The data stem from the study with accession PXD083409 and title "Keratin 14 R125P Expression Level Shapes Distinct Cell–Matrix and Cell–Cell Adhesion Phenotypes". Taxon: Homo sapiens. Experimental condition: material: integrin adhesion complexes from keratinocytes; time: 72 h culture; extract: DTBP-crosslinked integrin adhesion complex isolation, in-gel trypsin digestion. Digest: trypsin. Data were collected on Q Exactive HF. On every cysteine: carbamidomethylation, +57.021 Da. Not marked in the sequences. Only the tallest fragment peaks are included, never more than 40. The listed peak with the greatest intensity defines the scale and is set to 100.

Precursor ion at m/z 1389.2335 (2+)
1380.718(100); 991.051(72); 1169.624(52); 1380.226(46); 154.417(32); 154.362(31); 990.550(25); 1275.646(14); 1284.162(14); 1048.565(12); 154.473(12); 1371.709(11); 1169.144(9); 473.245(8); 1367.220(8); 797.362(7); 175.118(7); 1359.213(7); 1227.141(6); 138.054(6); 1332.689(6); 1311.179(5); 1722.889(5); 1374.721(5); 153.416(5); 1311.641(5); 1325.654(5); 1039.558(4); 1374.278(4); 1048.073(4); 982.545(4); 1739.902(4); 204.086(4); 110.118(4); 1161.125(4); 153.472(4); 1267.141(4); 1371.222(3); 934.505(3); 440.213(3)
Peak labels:
- 175.118: y1+
- 440.213: b4+
- 473.245: y4+
- 797.362: b7+
- 934.505: y16++
- 982.545: y17-NH3++
- 991.051: y17++
- 1039.558: y18-H2O++
- 1048.565: y18++
- 1161.125: y20-NH3++
- 1169.624: y20++
- 1227.141: y21++
- 1275.646: y22-NH3++
- 1284.162: y22++
- 1332.689: y23++
- 1380.226: parent-H2O++
- 1380.718: parent-NH3++
- 1722.889: y15-NH3+
- 1739.902: y15+
Top candidate: LPNDLEDLKGYTSLSLFLQ(+0.98)RPNSR [moderate]
Measured neutral mass: 2776.452 Da